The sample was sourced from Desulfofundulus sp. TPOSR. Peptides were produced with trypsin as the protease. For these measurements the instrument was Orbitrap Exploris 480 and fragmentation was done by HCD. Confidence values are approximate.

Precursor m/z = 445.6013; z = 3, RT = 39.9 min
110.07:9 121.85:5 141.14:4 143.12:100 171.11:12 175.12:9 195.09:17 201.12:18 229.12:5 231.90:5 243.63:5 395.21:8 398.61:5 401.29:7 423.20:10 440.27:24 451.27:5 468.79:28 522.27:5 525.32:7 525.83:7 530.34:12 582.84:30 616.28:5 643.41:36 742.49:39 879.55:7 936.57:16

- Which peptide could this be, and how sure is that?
  GIDIGHVLEIIR (firm)

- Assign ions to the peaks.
  a2 at 143.12, y6 at 742.49, y5 at 643.41, y10(2+) at 582.84, y8(2+) at 468.79, y7(2+) at 440.27, internal ID-28 at 201.12, internal GH at 195.09, y8 at 936.57, b2 at 171.11, y4 at 530.34, internal DIGH at 423.20, imm. H at 110.07, y1 at 175.12, y7 at 879.55, y3 at 401.29, y9(2+) at 525.32, internal ID at 229.12

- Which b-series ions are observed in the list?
  b2.